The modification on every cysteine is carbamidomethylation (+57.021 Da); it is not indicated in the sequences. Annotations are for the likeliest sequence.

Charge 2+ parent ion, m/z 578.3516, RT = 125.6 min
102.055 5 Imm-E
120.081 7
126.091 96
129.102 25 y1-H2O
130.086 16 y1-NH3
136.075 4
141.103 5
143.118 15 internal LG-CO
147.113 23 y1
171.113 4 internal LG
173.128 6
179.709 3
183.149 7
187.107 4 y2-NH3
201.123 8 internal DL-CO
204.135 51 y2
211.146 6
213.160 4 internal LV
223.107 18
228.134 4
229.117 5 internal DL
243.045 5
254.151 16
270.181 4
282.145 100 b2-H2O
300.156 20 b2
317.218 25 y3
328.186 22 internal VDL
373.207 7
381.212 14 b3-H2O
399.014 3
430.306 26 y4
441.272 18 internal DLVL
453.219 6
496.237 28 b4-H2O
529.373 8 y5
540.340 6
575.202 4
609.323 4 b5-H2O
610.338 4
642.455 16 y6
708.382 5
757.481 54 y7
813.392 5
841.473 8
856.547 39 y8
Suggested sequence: [+42.0106]-EKVDLVLLGK 0.98
Modifications: acetylation on the N-terminus; Formula: C53H94N12O16; Precursor error: -2.1 ppm; Bond coverage: 8 of 9; Species: Homo sapiens; Order taken from the database: E1-K2

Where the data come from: organism=Homo sapiens. Sample details: method: Q Exactive, LC-MS/MS. Protease: trypsin. Peptide fragmentation: HCD.